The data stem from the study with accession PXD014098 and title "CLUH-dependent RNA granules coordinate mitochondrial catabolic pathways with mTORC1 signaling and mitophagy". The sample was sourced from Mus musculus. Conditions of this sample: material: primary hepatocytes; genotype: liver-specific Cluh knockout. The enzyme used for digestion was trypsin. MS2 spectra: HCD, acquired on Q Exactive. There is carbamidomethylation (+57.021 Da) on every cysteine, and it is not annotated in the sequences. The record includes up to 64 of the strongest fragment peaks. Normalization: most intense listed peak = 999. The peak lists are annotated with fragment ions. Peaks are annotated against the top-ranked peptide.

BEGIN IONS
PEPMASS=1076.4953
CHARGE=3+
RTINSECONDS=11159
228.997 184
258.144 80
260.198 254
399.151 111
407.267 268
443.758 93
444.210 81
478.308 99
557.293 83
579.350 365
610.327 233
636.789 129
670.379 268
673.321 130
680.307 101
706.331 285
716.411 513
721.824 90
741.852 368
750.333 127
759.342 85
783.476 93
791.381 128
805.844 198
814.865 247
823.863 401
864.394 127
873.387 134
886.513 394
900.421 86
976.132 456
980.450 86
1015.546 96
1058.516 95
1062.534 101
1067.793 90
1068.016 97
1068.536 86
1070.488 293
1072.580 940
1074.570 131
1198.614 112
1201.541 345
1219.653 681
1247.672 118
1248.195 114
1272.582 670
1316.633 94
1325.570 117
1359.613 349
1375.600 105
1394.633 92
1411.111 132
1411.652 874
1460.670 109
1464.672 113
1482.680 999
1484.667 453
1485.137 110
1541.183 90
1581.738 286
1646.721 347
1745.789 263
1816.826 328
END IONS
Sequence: no reliable match
Measured neutral mass: 3226.464 Da